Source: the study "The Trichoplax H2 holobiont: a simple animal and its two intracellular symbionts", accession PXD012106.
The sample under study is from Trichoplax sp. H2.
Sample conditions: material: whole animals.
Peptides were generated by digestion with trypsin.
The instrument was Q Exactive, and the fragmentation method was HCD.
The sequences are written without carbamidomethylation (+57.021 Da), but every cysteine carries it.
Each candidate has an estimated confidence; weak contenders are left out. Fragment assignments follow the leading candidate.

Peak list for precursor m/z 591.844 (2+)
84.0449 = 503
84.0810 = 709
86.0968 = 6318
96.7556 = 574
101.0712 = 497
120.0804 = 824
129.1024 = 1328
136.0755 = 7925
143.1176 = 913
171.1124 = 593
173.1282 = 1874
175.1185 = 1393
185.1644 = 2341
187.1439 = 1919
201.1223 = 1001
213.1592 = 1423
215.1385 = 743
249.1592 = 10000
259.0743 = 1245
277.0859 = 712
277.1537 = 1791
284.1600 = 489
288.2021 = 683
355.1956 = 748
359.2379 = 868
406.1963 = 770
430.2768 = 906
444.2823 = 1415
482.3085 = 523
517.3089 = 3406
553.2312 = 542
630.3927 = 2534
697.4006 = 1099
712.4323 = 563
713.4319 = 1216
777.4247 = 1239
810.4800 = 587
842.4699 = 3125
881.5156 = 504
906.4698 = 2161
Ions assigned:
175.1185	y1 +R
482.3085	y4 +PIP
697.4006	y6 +NT
810.4800	y7 +I
881.5156	y8 +A
201.1223	b2 +SL
284.1600	b3-H2O
355.1956	b4-H2O
173.1282	a2
86.0968	imm L/I
Ranking:
#1 SLTAINTPIPR, probability 0.99
PTMs: none | Share of listed intensity explained: 21% | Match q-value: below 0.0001 | Observed mass: 1181.673 Da
Apparently also in the isolation window: YIEM(+15.99)ISAAIR [z=2] - b2 277.1537, y2 288.2021, y3 359.2379, b3 406.1963, y4 430.2768, y5 517.3089, b4 553.2312, y6 630.3927, y7 777.4247, y8 906.4698